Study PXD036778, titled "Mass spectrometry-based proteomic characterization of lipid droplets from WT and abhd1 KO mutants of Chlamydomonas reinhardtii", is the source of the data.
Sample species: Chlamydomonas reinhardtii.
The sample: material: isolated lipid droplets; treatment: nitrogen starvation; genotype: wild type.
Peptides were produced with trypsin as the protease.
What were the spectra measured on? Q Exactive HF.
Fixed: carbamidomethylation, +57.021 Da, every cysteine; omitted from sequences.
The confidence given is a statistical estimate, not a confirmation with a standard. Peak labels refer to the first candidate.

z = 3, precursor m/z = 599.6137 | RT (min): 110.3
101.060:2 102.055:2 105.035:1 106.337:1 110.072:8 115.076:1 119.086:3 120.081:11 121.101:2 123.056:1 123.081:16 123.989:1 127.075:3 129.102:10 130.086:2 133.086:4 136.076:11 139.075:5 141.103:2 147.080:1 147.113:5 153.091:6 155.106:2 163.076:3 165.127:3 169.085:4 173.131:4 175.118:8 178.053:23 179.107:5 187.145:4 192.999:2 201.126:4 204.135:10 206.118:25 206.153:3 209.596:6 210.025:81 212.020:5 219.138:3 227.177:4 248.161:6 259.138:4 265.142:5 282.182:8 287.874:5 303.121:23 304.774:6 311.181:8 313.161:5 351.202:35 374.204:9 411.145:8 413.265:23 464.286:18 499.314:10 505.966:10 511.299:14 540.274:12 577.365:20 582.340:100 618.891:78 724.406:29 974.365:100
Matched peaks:
m/z 974.365: b_9
m/z 351.202: y_3
m/z 724.406: y_6
m/z 577.365: y_5
m/z 464.286: y_4
m/z 120.081: imm F
m/z 204.135: y_2
m/z 129.102: y_1-H2O
m/z 110.072: imm H
m/z 147.113: y_1
m/z 130.086: y_1-NH3
Leading candidate: NSNHGSFDDVM[Oxidation]LLFGK
Reliability: highly likely, 90%
Molecular formula: C78H117N21O26S | Precursor error: -0.4 ppm | Matched intensity: 30% | Bond coverage: 7 of 15 | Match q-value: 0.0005 | Taxon: Chlamydomonas reinhardtii | Observed mass: 1795.819 Da